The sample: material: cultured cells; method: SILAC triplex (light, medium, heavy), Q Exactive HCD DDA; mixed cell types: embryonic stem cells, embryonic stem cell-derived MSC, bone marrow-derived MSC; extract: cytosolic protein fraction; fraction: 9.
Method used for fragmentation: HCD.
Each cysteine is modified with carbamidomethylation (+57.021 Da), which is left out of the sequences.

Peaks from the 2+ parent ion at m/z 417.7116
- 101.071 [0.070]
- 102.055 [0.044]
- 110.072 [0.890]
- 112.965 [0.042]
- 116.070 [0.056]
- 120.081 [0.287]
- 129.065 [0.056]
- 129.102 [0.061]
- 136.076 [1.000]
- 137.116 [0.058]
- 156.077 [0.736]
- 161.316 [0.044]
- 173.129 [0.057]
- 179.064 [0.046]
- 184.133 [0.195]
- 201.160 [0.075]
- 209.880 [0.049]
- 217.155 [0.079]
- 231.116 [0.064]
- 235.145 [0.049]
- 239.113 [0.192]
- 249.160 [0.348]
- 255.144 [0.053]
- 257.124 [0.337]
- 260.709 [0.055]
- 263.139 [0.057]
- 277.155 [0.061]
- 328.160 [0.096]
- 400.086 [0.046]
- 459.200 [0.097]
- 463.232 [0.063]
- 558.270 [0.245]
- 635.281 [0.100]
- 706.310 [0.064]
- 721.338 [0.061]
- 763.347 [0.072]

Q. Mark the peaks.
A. 110.072 = immonium H | 136.076 = immonium Y | 156.077 = y1 | 231.116 = VM internal | 235.145 = YV-CO internal | 239.113 = y2-H2O | 249.160 = a2 | 257.124 = y2 | 263.139 = YV internal | 277.155 = b2 | 328.160 = y3 | 459.200 = y4 | 558.270 = y5 | 721.338 = y6

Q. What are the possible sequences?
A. IYVMATH (0.99)

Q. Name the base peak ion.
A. m/z 136.076, ion immonium Y, the immonium ion of tyrosine.

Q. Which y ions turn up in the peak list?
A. y1, y2, y3, y4, y5 and y6.